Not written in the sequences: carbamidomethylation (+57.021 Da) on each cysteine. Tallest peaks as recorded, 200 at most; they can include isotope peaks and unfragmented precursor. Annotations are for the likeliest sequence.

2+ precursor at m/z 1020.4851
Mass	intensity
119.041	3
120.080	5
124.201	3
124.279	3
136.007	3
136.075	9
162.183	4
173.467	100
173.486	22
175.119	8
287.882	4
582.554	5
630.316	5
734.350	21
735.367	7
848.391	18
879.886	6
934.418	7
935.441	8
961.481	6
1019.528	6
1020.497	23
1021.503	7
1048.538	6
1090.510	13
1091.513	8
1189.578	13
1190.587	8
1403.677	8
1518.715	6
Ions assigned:
ion	m/z
y1	175.119
y6	734.350
y7	848.391
y8	961.481
y9	1090.510
y10	1189.578
y13	1518.715
b13	1403.677
immonium F	120.080
immonium Y	136.075
y9+i	1091.513
y10+i	1190.587
ID: LYSASDDVVELNPSNFNR - 0.90
Mods: none
Elemental formula: C88H134N24O32
Share of listed intensity explained: 36%
Backbone bonds with an ion: 8 of 17
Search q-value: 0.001
Measured neutral mass: 2038.956 Da

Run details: Source organism: Labeo rohita. Digestion protease: trypsin. Fragmentation was carried out by HCD, with Orbitrap Fusion as the instrument.